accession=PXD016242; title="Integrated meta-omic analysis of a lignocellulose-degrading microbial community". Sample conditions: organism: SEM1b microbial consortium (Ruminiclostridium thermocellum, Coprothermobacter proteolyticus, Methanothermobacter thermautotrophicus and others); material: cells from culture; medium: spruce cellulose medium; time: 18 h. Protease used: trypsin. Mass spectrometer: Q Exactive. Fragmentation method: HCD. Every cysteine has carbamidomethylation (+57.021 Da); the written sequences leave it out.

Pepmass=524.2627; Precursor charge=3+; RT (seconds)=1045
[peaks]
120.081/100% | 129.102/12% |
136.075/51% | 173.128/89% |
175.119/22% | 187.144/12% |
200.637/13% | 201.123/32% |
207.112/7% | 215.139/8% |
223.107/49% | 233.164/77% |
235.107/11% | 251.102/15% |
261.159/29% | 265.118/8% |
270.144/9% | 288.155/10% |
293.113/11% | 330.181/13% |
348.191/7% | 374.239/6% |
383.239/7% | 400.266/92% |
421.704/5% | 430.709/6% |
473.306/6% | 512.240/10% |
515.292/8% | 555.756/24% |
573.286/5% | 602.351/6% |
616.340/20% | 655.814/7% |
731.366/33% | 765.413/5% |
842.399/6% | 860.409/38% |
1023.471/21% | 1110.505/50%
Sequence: LFSISYEDTDPKR (prob. 0.99)
Modifications: none | Formula: C70H107N17O24 | Precursor mass error: -0.8 ppm | Intensity explained: 94% | Bonds covered: 10 of 12 | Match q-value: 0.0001 | Protein's organism: Acetivibrio thermocellus | Observed mass: 1569.766 Da
Assigned peaks: 175.119 = y1+, 400.266 = y3+, 200.637 = y3++, 515.292 = y4+, 616.340 = y5+, 731.366 = y6+, 860.409 = y7+, 430.709 = y7++, 1023.471 = y8+, 512.240 = y8++, 1110.505 = y9+, 555.756 = y9++, 655.814 = y11++, 261.159 = b2+, 348.191 = b3+, 383.239 = y3-NH3+, 842.399 = y7-H2O+, 421.704 = y7-H2O++, 330.181 = b3-H2O+, 233.164 = a2+, 173.128 = internal-SI-CO, 201.123 = internal-SI, 207.112 = internal-FS-CO, 223.107 = internal-SY-CO, 235.107 = internal-FS, 251.102 = internal-SY, 265.118 = internal-YE-CO, 270.144 = internal-SIS-H2O, 288.155 = internal-SIS, 293.113 = internal-YE, 120.081 = imm(F), 136.075 = imm(Y)